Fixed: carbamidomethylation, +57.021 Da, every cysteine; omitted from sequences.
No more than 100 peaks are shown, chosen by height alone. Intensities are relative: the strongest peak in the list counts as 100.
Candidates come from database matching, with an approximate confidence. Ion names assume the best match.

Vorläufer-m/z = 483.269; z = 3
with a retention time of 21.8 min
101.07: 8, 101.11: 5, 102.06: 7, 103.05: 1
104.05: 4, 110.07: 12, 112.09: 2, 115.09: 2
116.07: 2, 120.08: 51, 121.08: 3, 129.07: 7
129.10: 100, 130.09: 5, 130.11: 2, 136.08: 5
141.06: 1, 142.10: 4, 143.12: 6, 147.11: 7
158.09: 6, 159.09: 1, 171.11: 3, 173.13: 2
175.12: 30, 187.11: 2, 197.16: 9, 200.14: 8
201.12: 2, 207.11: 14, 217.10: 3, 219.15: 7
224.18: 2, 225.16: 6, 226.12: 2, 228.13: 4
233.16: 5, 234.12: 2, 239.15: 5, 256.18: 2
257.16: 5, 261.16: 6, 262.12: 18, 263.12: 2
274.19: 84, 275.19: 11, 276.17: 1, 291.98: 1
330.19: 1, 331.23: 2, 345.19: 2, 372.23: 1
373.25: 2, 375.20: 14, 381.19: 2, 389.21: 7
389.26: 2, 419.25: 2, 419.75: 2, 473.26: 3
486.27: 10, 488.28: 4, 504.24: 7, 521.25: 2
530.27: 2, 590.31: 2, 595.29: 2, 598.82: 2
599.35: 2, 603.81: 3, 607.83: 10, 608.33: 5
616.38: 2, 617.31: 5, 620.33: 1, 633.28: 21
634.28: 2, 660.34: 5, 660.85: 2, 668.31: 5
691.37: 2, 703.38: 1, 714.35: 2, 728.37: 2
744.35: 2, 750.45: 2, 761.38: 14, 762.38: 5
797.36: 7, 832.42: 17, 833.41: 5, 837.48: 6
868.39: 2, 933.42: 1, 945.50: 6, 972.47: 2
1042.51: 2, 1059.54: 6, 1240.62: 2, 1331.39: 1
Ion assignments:
m/z 175.12: y1
m/z 274.19: y2
m/z 389.21: y3
m/z 504.24: y4
m/z 633.28: y5
m/z 761.38: y6
m/z 381.19: y6^2
m/z 832.42: y7
m/z 945.50: y8
m/z 473.26: y8^2
m/z 1059.54: y9
m/z 530.27: y9^2
m/z 603.81: y10^2
m/z 660.34: y11^2
m/z 389.26: b3
m/z 616.38: b5
m/z 158.09: y1-NH3
m/z 256.18: y2-H2O
m/z 257.16: y2-NH3
m/z 744.35: y6-NH3
m/z 1042.51: y9-NH3
m/z 595.29: y10-NH3^2
m/z 224.18: b2-H2O
m/z 225.16: b2-NH3
m/z 372.23: b3-NH3
m/z 486.27: b4-NH3
m/z 599.35: b5-NH3
m/z 101.11: a1
m/z 200.14: internal-AK
m/z 228.13: internal-NL
m/z 233.16: internal-LF-CO
m/z 234.12: internal-FN-CO
m/z 261.16: internal-LF
m/z 262.12: internal-FN
m/z 375.20: internal-LFN
m/z 488.28: internal-LFNL
m/z 102.06: imm. E
m/z 112.09: imm. R-NH3
m/z 120.08: imm. F
m/z 121.08: imm. F iso1
m/z 263.12: internal-FN iso1
m/z 275.19: y2 iso1
m/z 634.28: y5 iso1
m/z 762.38: y6 iso1
m/z 833.41: y7 iso1
Proposed sequence: KLFNLAKEDDVR
Confidence: 0.99
Runners-up: none close
Mods: none; Chemical formula: C64H106N18O20; Share of listed intensity explained: 58%; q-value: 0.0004; Precursor neutral mass: 1446.785 Da

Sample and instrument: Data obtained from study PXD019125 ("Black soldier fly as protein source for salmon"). Origin (species): Salmo salar. The study tested how diets with graded levels of black soldier fly larvae meal or paste, replacing part of the protein of a fishmeal and plant protein control diet, affect gut health, immune response and the skin mucus proteome of pre-smolt Atlantic salmon. Seven diets (two controls, three larvae meal levels, two larvae paste levels) were fed to triplicate tanks for seven weeks, and skin mucus from three fish per diet was analysed by label-free proteomics. Sample conditions: material: skin mucus; time: 7 weeks of feeding. The digest was prepared with trypsin. Fragmentation was carried out by HCD, with Q Exactive as the instrument.